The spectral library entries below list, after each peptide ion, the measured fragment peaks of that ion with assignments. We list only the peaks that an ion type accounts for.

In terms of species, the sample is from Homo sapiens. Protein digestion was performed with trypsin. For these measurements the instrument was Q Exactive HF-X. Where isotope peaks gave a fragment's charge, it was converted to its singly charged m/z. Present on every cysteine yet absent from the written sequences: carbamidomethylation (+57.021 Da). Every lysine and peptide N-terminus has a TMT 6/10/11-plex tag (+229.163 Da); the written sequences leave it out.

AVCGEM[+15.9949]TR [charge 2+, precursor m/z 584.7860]
112.087 <15> "immonium R-NH3"
158.092 <37> "y1-NH3"
175.119 <96> "y1"
230.170 <95> "intact tag"
259.140 <50> "y2-NH3"
273.212 <27> "a1"
276.167 <29> "y2"
301.207 <51> "b1"
359.203 <41> "y3-CH4SO"
372.280 <23> "a2"
400.276 <34> "b2"
560.307 <28> "b3"
617.329 <25> "b4"
705.298 <29> "y6-CH4SO"
718.375 <64> "a5"
746.371 <94> "b5"
804.367 <32> "y7-CH4SO"
829.409 <33> "b6-CH4SO"
875.403 <37> "b6-H2O"
1168.566 <100> "prec"
Estimated probability: 99%

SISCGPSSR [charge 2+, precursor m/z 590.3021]
112.087 <4> "immonium R-NH3"
158.092 <5> "y1-NH3"
175.119 <20> "y1"
230.170 <18> "intact tag"
245.125 <3> "y2-NH3"
262.151 <2> "y2"
289.207 <2> "a1"
317.202 <8> "b1"
402.291 <2> "a2"
429.209 <3> "y4-NH3"
430.286 <4> "b2"
486.230 <3> "y5-NH3"
503.258 <3> "y5"
517.318 <4> "b3"
649.355 <2> "a4"
663.288 <2> "y6"
677.349 <4> "b4"
734.371 <13> "b5"
750.320 <5> "y7"
863.404 <3> "y8"
918.456 <3> "b7"
1179.600 <100> "prec"
Estimated probability: 99%

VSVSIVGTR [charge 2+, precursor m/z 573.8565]
112.087 <4> "immonium R-NH3"
158.092 <10> "y1-NH3"
175.119 <26> "y1"
230.170 <74> "intact tag"
301.243 <7> "a1"
316.161 <4> "y3-NH3"
329.238 <8> "b1"
416.270 <3> "b2"
602.372 <15> "b4"
715.457 <12> "b5"
814.523 <4> "b6"
818.473 <12> "y8"
1146.705 <100> "prec"
Estimated probability: 99%